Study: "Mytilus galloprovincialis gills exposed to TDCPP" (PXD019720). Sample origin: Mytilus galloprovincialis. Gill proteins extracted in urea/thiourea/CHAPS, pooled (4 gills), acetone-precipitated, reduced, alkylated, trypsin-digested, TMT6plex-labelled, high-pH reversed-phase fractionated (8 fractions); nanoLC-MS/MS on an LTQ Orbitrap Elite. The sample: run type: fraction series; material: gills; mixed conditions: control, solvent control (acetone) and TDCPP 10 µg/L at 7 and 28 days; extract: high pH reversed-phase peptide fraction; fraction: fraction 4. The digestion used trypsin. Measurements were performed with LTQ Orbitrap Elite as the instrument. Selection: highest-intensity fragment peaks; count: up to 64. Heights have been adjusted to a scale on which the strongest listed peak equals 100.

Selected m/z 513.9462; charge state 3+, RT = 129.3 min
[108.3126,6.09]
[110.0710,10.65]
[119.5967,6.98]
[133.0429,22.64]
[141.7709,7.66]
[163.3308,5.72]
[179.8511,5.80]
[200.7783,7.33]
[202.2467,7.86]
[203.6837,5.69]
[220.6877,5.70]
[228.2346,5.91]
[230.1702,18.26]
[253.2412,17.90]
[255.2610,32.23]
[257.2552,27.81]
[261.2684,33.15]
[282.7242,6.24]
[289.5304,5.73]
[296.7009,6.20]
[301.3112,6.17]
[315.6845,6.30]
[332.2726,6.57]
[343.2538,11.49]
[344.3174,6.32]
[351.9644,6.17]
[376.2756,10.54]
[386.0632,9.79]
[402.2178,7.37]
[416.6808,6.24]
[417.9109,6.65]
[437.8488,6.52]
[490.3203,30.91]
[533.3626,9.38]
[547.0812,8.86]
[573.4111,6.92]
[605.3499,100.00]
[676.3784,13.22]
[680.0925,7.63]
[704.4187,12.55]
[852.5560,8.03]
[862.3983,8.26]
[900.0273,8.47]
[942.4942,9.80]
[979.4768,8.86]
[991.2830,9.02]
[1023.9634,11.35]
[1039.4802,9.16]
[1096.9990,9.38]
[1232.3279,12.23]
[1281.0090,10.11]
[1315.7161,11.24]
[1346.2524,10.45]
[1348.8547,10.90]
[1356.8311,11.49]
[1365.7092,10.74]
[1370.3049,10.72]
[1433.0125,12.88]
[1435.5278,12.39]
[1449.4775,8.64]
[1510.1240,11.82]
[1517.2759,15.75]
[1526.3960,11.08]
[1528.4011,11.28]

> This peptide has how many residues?
9 residues.

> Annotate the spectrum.
133.04 = imm C(cam) | 230.17 = intact tag | 343.25 = b1 | 376.28 = y1 | 490.32 = b2 | 605.35 = b3 | 676.38 = y4 | 704.42 = b4 | 979.48 = b6

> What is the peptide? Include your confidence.
(tmt)-IFDVC(cam)DANK(tmt)
Estimated probability: 99%

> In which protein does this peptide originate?
Sulfhydryl light chain (MGAL_10B003648, A0A8B6FBT9), residues 11 to 19.

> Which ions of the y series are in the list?
y1 and y4.